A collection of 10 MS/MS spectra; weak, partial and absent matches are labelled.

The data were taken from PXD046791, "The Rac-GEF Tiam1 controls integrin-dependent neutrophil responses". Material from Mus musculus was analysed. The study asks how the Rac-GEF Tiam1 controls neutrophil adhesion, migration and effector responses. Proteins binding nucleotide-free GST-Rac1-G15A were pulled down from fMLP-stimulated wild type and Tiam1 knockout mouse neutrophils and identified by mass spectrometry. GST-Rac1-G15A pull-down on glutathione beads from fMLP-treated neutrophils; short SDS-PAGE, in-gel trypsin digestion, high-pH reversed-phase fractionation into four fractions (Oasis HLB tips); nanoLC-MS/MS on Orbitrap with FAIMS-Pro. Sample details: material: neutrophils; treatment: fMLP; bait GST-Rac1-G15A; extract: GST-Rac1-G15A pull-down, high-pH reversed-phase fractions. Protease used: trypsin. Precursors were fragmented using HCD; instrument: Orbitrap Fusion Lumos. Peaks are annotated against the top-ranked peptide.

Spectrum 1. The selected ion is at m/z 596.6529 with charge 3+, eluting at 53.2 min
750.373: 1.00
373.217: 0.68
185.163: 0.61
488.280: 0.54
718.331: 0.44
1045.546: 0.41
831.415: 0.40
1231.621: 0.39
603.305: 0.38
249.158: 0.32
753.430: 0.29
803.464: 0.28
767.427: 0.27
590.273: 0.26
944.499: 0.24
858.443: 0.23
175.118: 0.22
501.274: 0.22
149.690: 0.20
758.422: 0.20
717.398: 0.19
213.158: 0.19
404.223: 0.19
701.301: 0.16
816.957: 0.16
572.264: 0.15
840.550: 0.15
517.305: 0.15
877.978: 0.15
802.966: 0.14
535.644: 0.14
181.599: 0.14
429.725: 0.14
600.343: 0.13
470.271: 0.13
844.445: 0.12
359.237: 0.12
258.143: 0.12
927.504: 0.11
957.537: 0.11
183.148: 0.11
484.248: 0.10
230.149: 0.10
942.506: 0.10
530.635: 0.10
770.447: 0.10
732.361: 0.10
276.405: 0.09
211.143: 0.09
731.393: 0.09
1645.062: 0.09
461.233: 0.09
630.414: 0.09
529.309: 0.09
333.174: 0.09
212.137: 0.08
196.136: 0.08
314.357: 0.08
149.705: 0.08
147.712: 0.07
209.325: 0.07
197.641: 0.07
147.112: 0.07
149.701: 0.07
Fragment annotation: 185.16 (a2), 718.33 (y6), 1045.55 (y9), 831.42 (y7), 1231.62 (y10), 590.27 (y5), 944.50 (y8), 213.16 (b2), 701.30 (y6-NH3), 572.26 (y5-H2O), 844.45 (b7), 258.14 (y2-H2O), 957.54 (b8), 461.23 (y4), 529.31 (int. KWTL), 333.17 (y3), 147.11 (y1)
Interpretation: VLDTKWTLLQEQGT(fo)K - fairly high, 90%
Monoisotopic mass: 1786.9465 Da

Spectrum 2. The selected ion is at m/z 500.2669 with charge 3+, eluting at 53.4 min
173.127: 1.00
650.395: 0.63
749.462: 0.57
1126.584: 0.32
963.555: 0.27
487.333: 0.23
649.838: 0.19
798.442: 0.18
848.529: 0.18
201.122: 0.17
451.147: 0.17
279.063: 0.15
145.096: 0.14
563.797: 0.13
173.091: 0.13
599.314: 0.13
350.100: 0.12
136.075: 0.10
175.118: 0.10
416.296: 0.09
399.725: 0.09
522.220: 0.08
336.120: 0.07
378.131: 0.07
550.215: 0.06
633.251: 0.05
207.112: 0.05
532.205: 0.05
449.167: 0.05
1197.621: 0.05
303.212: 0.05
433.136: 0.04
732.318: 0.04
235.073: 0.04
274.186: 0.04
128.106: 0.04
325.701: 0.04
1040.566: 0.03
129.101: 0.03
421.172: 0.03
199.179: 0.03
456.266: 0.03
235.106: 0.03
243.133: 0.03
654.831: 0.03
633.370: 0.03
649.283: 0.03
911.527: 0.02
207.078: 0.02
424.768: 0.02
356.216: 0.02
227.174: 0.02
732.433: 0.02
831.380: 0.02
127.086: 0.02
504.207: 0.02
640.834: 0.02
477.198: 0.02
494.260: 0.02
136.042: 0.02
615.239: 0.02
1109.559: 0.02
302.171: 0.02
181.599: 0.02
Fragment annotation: 173.13 (a2), 650.40 (y5), 749.46 (y6), 1126.58 (y9), 963.56 (y8), 487.33 (y4), 649.84 (y11++), 848.53 (y7), 201.12 (b2), 451.15 (int. TAM(diox)D), 279.06 (int. M(diox)D), 145.10 (int. TA-CO), 563.80 (y9++), 173.09 (int. TA), 599.31 (y10++), 350.10 (int. AM(diox)D), 136.08 (immonium Y), 175.12 (y1), 416.30 (y3), 336.12 (int. TAM(diox)), 378.13 (int. M(diox)DV), 633.25 (b6-H2O), 207.11 (int. YA-CO), 449.17 (int. AM(diox)DV), 1197.62 (y10), 303.21 (y2), 732.32 (b7-H2O), 235.07 (int. AM(diox)), 325.70 (y5++), 235.11 (int. YA), 633.37 (y5-NH3), 207.08 (int. AM(diox)-CO), 424.77 (y7++), 732.43 (y6-NH3), 831.38 (b8-H2O), 640.83 (y11-H2O++), 477.20 (int. M(diox)DVV), 494.26 (p-H2O+++), 1109.56 (y9-NH3), 302.17 (b3)
Interpretation: TVTAM(diox)DVVYALKR - fairly high, 90%
Monoisotopic mass: 1497.7861 Da

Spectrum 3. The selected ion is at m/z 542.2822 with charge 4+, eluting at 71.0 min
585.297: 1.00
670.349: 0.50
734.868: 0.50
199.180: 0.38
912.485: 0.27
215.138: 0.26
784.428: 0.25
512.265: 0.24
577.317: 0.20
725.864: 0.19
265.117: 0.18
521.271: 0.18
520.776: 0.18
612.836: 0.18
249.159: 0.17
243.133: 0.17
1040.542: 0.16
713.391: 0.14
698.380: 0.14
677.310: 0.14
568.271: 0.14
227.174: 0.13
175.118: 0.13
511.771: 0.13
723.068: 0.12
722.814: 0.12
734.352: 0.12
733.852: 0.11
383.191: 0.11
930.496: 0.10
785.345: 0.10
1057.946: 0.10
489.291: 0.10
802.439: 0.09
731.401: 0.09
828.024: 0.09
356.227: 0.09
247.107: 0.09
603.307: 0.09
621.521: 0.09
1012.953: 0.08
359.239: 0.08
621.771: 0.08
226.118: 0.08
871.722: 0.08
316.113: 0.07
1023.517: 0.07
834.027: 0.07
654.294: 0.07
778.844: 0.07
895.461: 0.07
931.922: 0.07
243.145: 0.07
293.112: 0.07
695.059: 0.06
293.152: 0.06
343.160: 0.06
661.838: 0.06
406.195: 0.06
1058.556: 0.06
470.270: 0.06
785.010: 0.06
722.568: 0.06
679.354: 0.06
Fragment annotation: -
Interpretation: not identified

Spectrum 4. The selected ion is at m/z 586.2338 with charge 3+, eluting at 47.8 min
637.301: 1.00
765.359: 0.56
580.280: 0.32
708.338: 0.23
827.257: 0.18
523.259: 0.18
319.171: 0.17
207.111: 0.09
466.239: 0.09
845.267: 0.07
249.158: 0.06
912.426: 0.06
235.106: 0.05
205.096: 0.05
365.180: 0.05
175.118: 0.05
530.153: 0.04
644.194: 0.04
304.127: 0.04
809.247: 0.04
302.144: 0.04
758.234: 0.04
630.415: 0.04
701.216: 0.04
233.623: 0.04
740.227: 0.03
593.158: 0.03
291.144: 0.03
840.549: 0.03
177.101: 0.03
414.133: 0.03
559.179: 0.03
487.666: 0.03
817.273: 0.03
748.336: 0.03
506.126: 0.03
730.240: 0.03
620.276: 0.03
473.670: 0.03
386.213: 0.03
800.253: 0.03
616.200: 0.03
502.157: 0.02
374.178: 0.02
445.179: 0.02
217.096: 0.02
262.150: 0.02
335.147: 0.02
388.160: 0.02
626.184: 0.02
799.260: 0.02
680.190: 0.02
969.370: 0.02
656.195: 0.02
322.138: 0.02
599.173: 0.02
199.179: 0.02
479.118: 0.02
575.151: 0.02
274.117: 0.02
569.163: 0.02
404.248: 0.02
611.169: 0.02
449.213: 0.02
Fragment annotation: 637.30 (y7), 765.36 (y9), 580.28 (y6), 708.34 (y8), 827.26 (b10-H2O), 523.26 (y5), 319.17 (y3), 207.11 (a2), 466.24 (y4), 845.27 (b10), 912.43 (y10), 235.11 (b2), 205.10 (int. FG), 175.12 (y1), 530.15 (b5), 644.19 (b7), 304.13 (b3-H2O), 302.14 (y3-NH3), 758.23 (b9), 701.22 (b8), 233.62 (y4++), 740.23 (b9-H2O), 177.10 (int. FG-CO), 817.27 (a10), 748.34 (y9-NH3), 730.24 (a9), 620.28 (y7-NH3), 616.20 (a7), 502.16 (a5), 374.18 (y9-H2O++), 217.10 (b2-H2O), 262.15 (y2), 626.18 (b7-H2O), 322.14 (b3), 569.16 (b6-H2O), 449.21 (y4-NH3)
Interpretation: FSSC(triox)GGGGGSFGAGGGFGSR - fairly high, 85%
Monoisotopic mass: 1755.6907 Da
Organism: Homo sapiens

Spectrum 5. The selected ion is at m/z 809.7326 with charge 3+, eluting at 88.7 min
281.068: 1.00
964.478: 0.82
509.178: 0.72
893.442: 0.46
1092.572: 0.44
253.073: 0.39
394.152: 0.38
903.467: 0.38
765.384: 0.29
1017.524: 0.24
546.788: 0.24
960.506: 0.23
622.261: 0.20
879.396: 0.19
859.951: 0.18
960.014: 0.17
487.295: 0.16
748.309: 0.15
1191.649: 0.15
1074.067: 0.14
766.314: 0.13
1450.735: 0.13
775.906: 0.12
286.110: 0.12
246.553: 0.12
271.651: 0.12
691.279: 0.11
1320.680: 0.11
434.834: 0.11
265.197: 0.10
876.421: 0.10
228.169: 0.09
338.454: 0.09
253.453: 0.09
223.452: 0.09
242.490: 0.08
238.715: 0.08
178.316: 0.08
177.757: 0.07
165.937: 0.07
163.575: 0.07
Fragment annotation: 281.07 (b2), 964.48 (y9), 509.18 (b4), 893.44 (y8), 1092.57 (y10), 253.07 (a2), 394.15 (b3), 903.47 (y17++), 765.38 (y7), 1017.52 (y19++), 546.79 (y10++), 622.26 (b5), 879.40 (b8), 859.95 (y16++), 960.01 (y18++), 487.30 (y5), 748.31 (b7-H2O), 1191.65 (y11), 1074.07 (y20++), 766.31 (b7), 691.28 (b6-H2O), 1320.68 (y12), 876.42 (y8-NH3), 228.17 (int. VK)
Interpretation: C(pyrocam)HIDLSGIVEEVKAQYDAVAAR - medium, 75%

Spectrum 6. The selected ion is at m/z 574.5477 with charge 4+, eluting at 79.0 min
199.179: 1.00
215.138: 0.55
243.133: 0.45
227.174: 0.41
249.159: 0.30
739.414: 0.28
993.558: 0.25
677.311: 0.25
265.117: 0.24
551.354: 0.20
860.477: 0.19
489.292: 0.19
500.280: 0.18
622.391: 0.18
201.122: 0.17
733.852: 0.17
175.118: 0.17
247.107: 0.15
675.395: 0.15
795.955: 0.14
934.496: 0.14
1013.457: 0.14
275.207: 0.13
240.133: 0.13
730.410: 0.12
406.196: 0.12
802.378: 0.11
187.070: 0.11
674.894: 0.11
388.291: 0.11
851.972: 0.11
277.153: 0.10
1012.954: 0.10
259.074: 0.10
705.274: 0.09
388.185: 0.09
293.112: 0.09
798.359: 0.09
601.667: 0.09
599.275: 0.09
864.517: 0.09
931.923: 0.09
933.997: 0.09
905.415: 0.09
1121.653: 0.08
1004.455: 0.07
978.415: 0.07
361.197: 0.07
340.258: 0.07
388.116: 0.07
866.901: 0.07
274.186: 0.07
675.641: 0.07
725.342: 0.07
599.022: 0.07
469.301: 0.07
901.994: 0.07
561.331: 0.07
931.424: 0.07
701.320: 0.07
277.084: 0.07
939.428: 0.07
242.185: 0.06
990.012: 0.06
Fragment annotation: 739.41 (y12++), 993.56 (y8), 551.35 (y4), 860.48 (y14++), 622.39 (y5), 675.40 (y11++ 13C), 795.96 (y13++), 934.50 (y15++ 13C), 275.21 (y2), 730.41 (y12-H2O++), 187.07 (b2), 674.89 (y11++), 388.29 (y3), 851.97 (y14-NH3++), 705.27 (b6), 864.52 (y7), 934.00 (y15++), 1121.65 (y9), 901.99 (y15-CH4SO++), 561.33 (y9++), 990.01 (y16-NH3++)
Interpretation: ADLEM(ox)Q(deam)IENLKEELAYLKK - high, 99%
Monoisotopic mass: 2294.1716 Da

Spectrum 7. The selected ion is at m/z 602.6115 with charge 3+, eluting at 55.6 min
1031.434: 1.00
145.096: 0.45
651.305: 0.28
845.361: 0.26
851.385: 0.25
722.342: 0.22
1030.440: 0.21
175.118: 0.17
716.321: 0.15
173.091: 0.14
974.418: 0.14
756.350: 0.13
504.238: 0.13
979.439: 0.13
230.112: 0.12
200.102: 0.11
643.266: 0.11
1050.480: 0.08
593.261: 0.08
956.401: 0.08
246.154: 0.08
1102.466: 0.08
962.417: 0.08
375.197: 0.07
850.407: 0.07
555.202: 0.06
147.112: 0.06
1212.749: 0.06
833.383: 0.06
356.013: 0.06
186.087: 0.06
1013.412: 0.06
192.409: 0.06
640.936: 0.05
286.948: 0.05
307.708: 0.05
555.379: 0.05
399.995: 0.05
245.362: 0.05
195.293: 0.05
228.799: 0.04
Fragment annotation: 651.31 (y5), 851.39 (y7), 722.34 (y6), 175.12 (y1), 756.35 (b7), 504.24 (y4), 979.44 (y8), 200.10 (b2), 643.27 (b6), 1050.48 (y9), 246.15 (y2), 962.42 (y8-NH3), 375.20 (y3), 555.20 (b5-NH3)
Interpretation: AQQEDALAQQ(deam)AFEEAR - fairly high, 90% / AQQEDALAQ(deam)QAFEEAR - very low, 5%
The doubt is over which residue is modified.
Monoisotopic mass: 1804.8228 Da
Organism: Mus musculus

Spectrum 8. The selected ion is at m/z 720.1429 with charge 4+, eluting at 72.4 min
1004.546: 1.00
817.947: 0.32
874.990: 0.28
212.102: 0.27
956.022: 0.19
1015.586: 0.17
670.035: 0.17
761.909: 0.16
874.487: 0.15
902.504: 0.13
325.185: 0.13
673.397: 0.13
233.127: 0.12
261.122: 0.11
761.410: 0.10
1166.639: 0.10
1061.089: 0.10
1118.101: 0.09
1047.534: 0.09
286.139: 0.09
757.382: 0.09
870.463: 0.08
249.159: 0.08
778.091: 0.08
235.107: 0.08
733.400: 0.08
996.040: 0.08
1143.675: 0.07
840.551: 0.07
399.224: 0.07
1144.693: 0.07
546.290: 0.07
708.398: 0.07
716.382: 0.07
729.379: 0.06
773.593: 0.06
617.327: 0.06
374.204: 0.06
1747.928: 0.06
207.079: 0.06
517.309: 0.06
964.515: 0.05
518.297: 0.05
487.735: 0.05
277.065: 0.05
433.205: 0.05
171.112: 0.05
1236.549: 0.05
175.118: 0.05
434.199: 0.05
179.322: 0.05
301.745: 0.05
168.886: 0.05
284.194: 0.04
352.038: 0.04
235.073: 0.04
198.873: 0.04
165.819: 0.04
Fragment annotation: 1004.55 (y18++), 817.95 (y15++), 874.99 (y16++ 13C), 212.10 (int. PN), 956.02 (y17++), 1015.59 (y9), 670.04 (y18+++), 761.91 (y14++ 13C), 874.49 (y16++), 902.50 (y8), 325.19 (int. PNL), 673.40 (y6), 233.13 (int. PY-CO), 261.12 (int. PY), 761.41 (y14++), 1166.64 (y21++), 1061.09 (y19++), 1118.10 (y20++), 286.14 (int. GLD), 757.38 (b7), 870.46 (b8), 778.09 (y21+++), 996.04 (y18-NH3++), 1143.68 (y10), 399.22 (b4), 546.29 (b5), 374.20 (int. LPY), 518.30 (a5), 433.21 (int. GLDF), 171.11 (b2), 175.12 (y1), 284.19 (b3)
Interpretation: LGLDFPNLPYLID(-h2o)GSHKITQSNAILR - low, 45% / LGLDFPNLPYLIDGS(-h2o)HKITQSNAILR - low, 40%
The doubt is over which residue is modified.

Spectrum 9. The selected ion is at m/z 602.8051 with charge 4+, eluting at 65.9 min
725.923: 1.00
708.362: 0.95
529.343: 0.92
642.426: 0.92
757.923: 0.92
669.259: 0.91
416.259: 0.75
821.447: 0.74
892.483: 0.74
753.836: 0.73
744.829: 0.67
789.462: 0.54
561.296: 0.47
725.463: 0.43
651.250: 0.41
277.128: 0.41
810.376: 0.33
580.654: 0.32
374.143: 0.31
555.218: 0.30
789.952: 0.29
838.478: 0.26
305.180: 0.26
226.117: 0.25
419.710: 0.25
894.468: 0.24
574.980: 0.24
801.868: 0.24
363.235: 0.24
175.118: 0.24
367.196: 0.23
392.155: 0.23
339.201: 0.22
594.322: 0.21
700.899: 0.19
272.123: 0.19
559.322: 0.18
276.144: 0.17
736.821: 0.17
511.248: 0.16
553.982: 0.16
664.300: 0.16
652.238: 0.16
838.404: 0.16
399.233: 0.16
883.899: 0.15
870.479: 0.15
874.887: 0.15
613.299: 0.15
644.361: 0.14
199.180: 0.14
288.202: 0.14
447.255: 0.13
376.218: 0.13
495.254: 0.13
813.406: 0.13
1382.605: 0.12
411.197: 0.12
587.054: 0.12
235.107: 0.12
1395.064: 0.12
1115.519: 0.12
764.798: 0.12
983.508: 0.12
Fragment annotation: 725.92 (y12-CH4SO++), 529.34 (y4), 642.43 (y5), 757.92 (y12++), 669.26 (b5), 416.26 (y3), 753.84 (b12++), 744.83 (b12-H2O++), 789.46 (y6), 725.46 (y6-CH4SO), 651.25 (b5-H2O), 277.13 (b2), 810.38 (b13++), 580.65 (y14+++), 374.14 (b3-H2O), 555.22 (b4), 838.48 (y14-CH4SO++), 226.12 (int. PQ), 801.87 (b13-NH3++), 175.12 (y1), 392.16 (b3), 700.90 (y11++), 652.24 (b5-NH3), 399.23 (y3-NH3), 883.90 (b14++), 870.48 (y14++), 874.89 (b14-H2O++), 644.36 (y10++), 288.20 (y2)
Interpretation: (ac)-HPDYNPQNIRNDIM(ox)LLQLR - low, 40%

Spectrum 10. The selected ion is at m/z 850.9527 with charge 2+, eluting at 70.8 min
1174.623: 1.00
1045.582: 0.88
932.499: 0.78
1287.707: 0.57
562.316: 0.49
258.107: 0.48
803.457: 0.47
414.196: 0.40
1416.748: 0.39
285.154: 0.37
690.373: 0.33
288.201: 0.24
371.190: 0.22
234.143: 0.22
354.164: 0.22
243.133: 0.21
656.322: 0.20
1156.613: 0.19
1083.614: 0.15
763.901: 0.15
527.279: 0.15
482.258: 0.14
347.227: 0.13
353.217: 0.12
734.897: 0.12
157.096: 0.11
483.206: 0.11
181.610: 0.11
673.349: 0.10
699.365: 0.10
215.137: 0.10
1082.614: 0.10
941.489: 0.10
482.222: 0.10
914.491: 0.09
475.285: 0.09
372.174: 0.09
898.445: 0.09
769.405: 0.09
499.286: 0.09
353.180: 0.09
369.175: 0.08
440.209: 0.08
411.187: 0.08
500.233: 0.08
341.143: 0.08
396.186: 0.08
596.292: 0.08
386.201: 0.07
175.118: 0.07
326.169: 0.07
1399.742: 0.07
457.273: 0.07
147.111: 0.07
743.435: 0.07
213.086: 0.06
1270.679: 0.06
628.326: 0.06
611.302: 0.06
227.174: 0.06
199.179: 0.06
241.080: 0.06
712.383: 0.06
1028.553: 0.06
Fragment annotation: 1174.62 (y10), 1045.58 (y9), 932.50 (y8), 1287.71 (y11), 562.32 (y5), 258.11 (int. QE), 803.46 (y7), 414.20 (b4), 1416.75 (y12), 285.15 (b3), 690.37 (y6), 371.19 (int. QEL), 234.14 (y2), 354.16 (int. ELE-H2O), 243.13 (int. EL), 656.32 (b6), 1156.61 (y10-H2O), 763.90 (y13-H2O++), 527.28 (b5), 347.23 (y3), 157.10 (b2), 673.35 (y6-NH3), 215.14 (int. EL-CO), 914.49 (y8-H2O), 475.29 (y4), 372.17 (int. ELE), 898.45 (b8), 769.41 (b7), 499.29 (a5), 353.18 (int. QEL-H2O), 500.23 (int. QELE), 396.19 (b4-H2O), 386.20 (a4), 457.27 (y4-H2O), 147.11 (y1), 1270.68 (y11-NH3), 628.33 (a6), 1028.55 (y9-NH3)
Interpretation: GVQELEIELQSQLSK - high, 99%
Monoisotopic mass: 1699.8992 Da
Organism: Homo sapiens